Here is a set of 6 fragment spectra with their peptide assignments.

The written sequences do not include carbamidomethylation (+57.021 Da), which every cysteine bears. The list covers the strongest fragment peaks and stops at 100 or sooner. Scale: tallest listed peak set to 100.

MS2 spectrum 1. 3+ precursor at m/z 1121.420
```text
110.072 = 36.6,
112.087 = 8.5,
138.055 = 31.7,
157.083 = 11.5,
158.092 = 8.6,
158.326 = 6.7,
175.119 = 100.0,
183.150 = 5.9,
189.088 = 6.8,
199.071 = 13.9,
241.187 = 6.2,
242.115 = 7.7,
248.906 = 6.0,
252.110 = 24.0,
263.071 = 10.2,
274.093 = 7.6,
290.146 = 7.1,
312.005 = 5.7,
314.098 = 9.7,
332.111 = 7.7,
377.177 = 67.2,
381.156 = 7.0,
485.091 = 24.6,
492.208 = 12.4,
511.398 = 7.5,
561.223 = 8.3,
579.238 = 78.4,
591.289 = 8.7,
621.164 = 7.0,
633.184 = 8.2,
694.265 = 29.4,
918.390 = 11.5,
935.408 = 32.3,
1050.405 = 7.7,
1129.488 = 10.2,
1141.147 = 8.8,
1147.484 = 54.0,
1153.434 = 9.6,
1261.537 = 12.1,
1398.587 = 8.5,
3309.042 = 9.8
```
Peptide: [Acetyl]-DTDMDGVGDQCDNCPLEHNPDQLDSDSDR
Estimated confidence: strong, 90%
Next best: none
Elemental formula: C129H196N40O60S3 | Protein's organism: Homo sapiens | Order taken from the database: D1-E17, P20-D21, Q22-L23
Interpreted peaks: y1 = 175.119, y2 = 290.146, y3 = 377.177, y4 = 492.208, y5 = 579.238, y6 = 694.265, y8 = 935.408, y10 = 1147.484, y11 = 1261.537, y12 = 1398.587, y1-NH3 = 158.092, y5-H2O = 561.223, y8-NH3 = 918.390, y10-H2O = 1129.488, int(HN) = 252.110, int(PLEHN) = 591.289, imm(H) = 110.072, imm(R-NH3) = 112.087

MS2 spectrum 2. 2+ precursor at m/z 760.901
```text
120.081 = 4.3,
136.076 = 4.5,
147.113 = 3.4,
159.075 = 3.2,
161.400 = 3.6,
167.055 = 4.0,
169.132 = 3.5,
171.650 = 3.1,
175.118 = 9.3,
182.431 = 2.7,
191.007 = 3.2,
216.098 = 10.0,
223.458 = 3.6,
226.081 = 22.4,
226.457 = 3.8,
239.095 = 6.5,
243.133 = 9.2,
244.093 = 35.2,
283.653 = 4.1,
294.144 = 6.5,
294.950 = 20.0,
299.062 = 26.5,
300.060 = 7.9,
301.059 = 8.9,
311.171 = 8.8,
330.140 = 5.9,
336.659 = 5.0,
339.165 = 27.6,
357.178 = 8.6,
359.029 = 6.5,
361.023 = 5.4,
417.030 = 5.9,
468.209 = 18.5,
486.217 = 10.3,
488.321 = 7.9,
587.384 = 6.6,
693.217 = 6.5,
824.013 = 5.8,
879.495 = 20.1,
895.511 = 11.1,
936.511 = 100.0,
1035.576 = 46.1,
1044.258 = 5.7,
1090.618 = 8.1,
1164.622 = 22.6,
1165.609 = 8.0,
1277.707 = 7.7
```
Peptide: ENLEVGYEVLTVR
Estimated confidence: very strong, 99%
Next best: none
Elemental formula: C67H109N17O23 | Protein's organism: Homo sapiens | Order taken from the database: E1-N2, Y7-E8, L10-V12
Interpreted peaks: y1 = 175.118, y4 = 488.321, y5 = 587.384, y7 = 879.495, y8 = 936.511, y9 = 1035.576, y10 = 1164.622, y11 = 1277.707, b2 = 244.093, b3 = 357.178, b4 = 486.217, b2-H2O = 226.081, b3-H2O = 339.165, b4-H2O = 468.209, a2 = 216.098, int(LE) = 243.133, imm(Y) = 136.076

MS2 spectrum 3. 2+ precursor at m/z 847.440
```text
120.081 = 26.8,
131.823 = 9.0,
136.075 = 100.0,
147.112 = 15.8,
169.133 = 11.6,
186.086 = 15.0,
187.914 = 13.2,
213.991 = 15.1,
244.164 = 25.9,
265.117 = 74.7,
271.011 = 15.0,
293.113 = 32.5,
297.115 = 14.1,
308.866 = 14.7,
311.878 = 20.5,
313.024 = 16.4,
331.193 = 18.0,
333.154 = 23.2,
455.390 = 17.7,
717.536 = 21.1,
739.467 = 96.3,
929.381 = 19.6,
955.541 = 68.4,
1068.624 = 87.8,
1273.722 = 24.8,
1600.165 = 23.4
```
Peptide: YEQGFITDPVVLSPK picked at isotope +1
Estimated confidence: strong, 85%
Next best: none
Elemental formula: C79H121N17O24 | Protein's organism: Homo sapiens | Order taken from the database: Y1-E2, Q3-F5, T7-D8, P9-L12
Interpreted peaks: y1 = 147.112, y2 = 244.164, y3 = 331.193, y7 = 739.467, y9 = 955.541, y10 = 1068.624, b2 = 293.113, a2 = 265.117, int(QG) = 186.086, int(QGF) = 333.154, imm(F) = 120.081, imm(Y) = 136.075

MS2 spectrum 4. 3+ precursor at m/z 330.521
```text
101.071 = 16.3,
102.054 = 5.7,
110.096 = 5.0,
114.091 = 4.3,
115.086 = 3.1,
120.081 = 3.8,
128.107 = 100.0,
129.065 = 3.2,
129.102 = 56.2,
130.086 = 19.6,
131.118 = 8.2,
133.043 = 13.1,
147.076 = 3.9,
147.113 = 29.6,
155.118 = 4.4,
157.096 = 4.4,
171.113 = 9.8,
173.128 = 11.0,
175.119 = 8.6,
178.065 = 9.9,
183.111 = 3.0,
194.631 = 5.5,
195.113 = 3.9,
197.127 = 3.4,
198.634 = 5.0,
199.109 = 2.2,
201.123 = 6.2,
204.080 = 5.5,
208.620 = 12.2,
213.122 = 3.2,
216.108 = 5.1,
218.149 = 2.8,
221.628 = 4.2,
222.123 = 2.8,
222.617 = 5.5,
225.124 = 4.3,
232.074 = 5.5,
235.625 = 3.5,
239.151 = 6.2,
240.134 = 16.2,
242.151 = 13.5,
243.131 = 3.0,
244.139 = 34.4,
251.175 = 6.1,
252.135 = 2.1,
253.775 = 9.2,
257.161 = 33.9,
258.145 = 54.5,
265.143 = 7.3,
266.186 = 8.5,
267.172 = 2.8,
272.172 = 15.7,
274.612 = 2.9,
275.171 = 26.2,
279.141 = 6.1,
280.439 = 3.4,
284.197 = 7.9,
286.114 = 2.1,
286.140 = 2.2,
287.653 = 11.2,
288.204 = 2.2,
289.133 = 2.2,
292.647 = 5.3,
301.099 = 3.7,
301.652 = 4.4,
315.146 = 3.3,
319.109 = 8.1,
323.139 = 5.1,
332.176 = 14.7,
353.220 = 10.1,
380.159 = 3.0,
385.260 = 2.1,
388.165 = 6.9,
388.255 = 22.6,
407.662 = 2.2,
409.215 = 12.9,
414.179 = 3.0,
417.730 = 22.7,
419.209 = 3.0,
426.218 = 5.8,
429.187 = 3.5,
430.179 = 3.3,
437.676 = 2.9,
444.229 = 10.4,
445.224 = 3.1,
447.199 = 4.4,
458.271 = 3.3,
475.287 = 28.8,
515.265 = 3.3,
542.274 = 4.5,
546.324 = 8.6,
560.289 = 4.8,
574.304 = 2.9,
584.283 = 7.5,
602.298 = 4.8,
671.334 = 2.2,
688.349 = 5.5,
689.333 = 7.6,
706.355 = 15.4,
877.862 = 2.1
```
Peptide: [Acetyl]-LKCASLQK
Estimated confidence: very strong, 99%
Next best: none
Elemental formula: C42H76N12O13S | Protein's organism: Homo sapiens | Order taken from the database: none
Interpreted peaks: y1 = 147.113, y2 = 275.171, y3 = 388.255, y3++ = 194.631, y4 = 475.287, y5 = 546.324, y6 = 706.355, y7++ = 417.730, b2 = 284.197, b3 = 444.229, b3++ = 222.617, b4 = 515.265, b5 = 602.298, b5++ = 301.652, y1-H2O = 129.102, y1-NH3 = 130.086, y2-H2O = 257.161, y2-NH3 = 258.145, y6-H2O = 688.349, y6-NH3 = 689.333, y7-NH3++ = 409.215, b2-H2O = 266.186, b2-NH3 = 267.172, b3-H2O = 426.218, b5-H2O = 584.283, b5-H2O++ = 292.647, a1 = 128.107, a5 = 574.304, int(SL-CO) = 173.128, int(SL-H2O) = 183.111, int(SL) = 201.123, int(CA-CO) = 204.080, int(CA) = 232.074, int(LQ) = 242.151, int(KC) = 289.133, int(CAS-H2O) = 301.099, int(CAS) = 319.109, int(KCAS) = 447.199, imm(Q) = 101.071, imm(C(cam)) = 133.043

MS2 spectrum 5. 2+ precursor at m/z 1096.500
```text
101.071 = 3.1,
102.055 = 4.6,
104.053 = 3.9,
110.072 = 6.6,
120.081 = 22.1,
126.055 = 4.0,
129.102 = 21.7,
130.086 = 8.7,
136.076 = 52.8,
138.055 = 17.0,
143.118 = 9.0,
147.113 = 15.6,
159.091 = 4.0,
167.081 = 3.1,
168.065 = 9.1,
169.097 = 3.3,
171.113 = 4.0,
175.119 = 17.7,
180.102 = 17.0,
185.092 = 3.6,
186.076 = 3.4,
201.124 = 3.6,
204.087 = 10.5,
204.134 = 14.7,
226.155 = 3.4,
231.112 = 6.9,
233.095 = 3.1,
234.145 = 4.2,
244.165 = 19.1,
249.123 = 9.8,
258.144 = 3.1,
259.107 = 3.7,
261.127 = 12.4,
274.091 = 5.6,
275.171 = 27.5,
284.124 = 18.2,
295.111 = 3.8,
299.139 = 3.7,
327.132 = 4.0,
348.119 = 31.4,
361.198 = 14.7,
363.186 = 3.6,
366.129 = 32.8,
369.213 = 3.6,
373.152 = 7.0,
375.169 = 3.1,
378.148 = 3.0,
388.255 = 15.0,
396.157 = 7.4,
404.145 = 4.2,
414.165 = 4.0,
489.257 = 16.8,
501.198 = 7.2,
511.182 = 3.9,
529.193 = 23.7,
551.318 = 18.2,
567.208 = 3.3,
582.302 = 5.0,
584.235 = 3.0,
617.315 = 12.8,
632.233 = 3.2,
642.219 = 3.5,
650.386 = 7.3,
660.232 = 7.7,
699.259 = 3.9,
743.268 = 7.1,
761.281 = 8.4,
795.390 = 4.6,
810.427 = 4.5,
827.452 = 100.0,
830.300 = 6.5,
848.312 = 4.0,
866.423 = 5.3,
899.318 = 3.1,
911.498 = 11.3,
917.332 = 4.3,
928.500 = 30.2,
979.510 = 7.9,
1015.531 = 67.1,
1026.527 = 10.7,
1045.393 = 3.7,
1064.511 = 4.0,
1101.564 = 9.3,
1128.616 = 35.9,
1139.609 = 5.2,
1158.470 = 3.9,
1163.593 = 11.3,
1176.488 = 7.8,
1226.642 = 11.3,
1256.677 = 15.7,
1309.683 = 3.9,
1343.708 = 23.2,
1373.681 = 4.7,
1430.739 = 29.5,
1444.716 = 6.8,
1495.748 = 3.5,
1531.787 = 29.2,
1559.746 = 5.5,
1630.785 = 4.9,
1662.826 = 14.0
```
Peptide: DSYYMTSSQLSTPLQQWR picked at isotope +1
Estimated confidence: strong, 90%
Next best: none
Elemental formula: C96H143N25O32S | Order taken from the database: D1-Y3, P13-L14
Interpreted peaks: y1 = 175.119, y2 = 361.198, y3 = 489.257, y4 = 617.315, y6 = 827.452, y7 = 928.500, y8 = 1015.531, y9 = 1128.616, y10 = 1256.677, y11 = 1343.708, y12 = 1430.739, y13 = 1531.787, y14 = 1662.826, b3 = 366.129, b4 = 529.193, b5 = 660.232, b6 = 761.281, b7 = 848.312, b10 = 1176.488, y6-NH3 = 810.427, b3-H2O = 348.119, b4-H2O = 511.182, b5-H2O = 642.219, b6-H2O = 743.268, b7-H2O = 830.300, b8-H2O = 917.332, b9-H2O = 1045.393, b10-H2O = 1158.470, a4 = 501.198, a5 = 632.233, int(LS) = 201.124, int(MT) = 233.095, int(YM) = 295.111, int(YY-CO) = 299.139, int(YY) = 327.132, int(YMT-H2O) = 378.148, int(YMT) = 396.157, int(SYY) = 414.165, imm(Q) = 101.071, imm(M) = 104.053, imm(Y) = 136.076, imm(W) = 159.091

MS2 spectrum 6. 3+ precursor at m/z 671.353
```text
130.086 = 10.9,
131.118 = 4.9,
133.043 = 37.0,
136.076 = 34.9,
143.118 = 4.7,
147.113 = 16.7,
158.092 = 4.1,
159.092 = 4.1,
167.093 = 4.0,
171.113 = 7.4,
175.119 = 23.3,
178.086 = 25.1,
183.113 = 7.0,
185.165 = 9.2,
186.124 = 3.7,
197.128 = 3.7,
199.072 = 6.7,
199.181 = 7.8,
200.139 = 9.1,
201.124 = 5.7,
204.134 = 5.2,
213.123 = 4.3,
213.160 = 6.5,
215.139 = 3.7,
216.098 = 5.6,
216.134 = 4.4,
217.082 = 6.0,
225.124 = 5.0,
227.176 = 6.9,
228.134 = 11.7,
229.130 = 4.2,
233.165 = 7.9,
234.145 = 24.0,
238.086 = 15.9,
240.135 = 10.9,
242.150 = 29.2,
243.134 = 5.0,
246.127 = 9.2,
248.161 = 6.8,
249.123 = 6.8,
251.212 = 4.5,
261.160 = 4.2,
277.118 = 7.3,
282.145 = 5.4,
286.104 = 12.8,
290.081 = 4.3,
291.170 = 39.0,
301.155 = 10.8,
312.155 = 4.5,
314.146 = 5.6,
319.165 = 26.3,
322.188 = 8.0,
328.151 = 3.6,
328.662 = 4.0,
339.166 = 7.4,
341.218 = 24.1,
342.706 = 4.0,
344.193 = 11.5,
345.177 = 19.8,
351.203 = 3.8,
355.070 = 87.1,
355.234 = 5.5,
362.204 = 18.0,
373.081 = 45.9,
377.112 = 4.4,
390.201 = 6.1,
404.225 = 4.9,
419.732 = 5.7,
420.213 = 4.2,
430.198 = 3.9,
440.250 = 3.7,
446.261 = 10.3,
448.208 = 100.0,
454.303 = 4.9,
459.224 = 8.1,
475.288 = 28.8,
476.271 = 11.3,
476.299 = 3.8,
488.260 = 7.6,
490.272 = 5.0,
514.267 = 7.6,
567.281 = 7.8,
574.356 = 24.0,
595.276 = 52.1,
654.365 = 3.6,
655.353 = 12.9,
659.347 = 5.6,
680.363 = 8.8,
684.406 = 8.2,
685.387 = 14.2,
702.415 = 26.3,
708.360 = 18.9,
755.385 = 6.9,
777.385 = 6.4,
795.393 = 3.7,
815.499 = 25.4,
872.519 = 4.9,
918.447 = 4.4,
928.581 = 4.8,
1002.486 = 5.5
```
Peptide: [Acetyl]-YLEFISECIIQVLQSK
Estimated confidence: very strong, 99%
Next best: none
Elemental formula: C92H146N20O28S | Protein's organism: Homo sapiens | Order taken from the database: Y1-L2, E7-C8
Interpreted peaks: y1 = 147.113, y2 = 234.145, y3 = 362.204, y4 = 475.288, y5 = 574.356, y6 = 702.415, y7 = 815.499, y8 = 928.581, b2 = 319.165, b3 = 448.208, b4 = 595.276, b5 = 708.360, b6 = 795.393, y1-NH3 = 130.086, y2-H2O = 216.134, y3-H2O = 344.193, y3-NH3 = 345.177, y6-H2O = 684.406, y6-NH3 = 685.387, y6-H2O++ = 342.706, b2-H2O = 301.155, b3-H2O = 430.198, b6-H2O = 777.385, a1 = 178.086, a2 = 291.170, a3 = 420.213, a4 = 567.281, a5 = 680.363, int(IS-H2O) = 183.113, int(VL-CO) = 185.165, int(SE-H2O) = 199.072, int(II-CO) = 199.181, int(QV-CO) = 200.139, int(IS) = 201.124, int(VL) = 213.160, int(LE-CO) = 215.139, int(QS) = 216.098, int(SE) = 217.082, int(LE-H2O) = 225.124, int(II) = 227.176, int(QV) = 228.134, int(FI-CO) = 233.165, int(IQ) = 242.150, int(LE) = 243.134, int(EF-CO) = 249.123, int(FI) = 261.160, int(EF) = 277.118, int(EC) = 290.081, int(IQV) = 341.218, int(IIQ) = 355.234, int(SEC) = 377.112, int(LEF) = 390.201, int(IIQV) = 454.303, imm(C(cam)) = 133.043, imm(Y) = 136.076

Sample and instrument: organism=Homo sapiens. The protein sample was treated with trypsin for digestion. These are HCD spectra.